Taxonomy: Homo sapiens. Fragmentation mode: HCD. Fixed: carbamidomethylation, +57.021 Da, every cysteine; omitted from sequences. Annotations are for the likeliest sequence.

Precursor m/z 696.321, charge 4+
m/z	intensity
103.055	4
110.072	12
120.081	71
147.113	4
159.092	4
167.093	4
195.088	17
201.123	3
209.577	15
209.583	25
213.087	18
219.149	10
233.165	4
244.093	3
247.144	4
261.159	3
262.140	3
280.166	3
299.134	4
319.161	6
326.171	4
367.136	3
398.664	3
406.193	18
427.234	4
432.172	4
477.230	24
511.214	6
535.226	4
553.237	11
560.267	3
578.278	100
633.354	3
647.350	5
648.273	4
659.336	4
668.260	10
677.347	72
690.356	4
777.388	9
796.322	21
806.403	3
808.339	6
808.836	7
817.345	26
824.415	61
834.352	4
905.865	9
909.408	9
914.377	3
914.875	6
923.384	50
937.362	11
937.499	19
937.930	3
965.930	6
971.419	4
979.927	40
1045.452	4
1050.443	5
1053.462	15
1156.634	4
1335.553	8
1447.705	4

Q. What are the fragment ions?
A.
| m/z | ion |
|---|---|
| 147.113 | y1 +K |
| 262.140 | y2 +D |
| 319.161 | y3 +G |
| 406.193 | y4 +S |
| 477.230 | y5 +A |
| 578.278 | y6 +T |
| 677.347 | y7 +V |
| 824.415 | y8 +F |
| 937.499 | y9 +L |
| 1447.705 | y14 |
| 195.088 | b2 +HG |
| 1335.553 | b11 |
| 817.345 | b14^2+ +PSN |
| 923.384 | b16^2+ +PD |
| 979.927 | b17^2+ +L |
| 1053.462 | b18^2+ +F |
| 560.267 | y6-H2O |
| 659.336 | y7-H2O |
| 806.403 | y8-H2O |
| 808.339 | b14-H2O^2+ |
| 808.836 | b14-NH3^2+ |
| 914.377 | b16-H2O^2+ |
| 914.875 | b16-NH3^2+ |
| 971.419 | b17-NH3^2+ |
| 167.093 | a2 |
| 201.123 | internal VT |
| 213.087 | internal PD |
| 219.149 | internal FV-CO |
| 233.165 | internal LF-CO |
| 244.093 | internal DQ |
| 247.144 | internal FV |
| 261.159 | internal LF |
| 299.134 | internal PSN |
| 326.171 | internal PDL |
| 511.214 | internal PSNPD |
| 110.072 | imm H |
| 120.081 | imm F |
| 159.092 | imm W |

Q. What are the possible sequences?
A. HGDSVDQLCWHPSNPDLFVTASGDK, probability 99%

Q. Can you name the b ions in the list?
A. b2, b11, b14, b16, b17 and b18.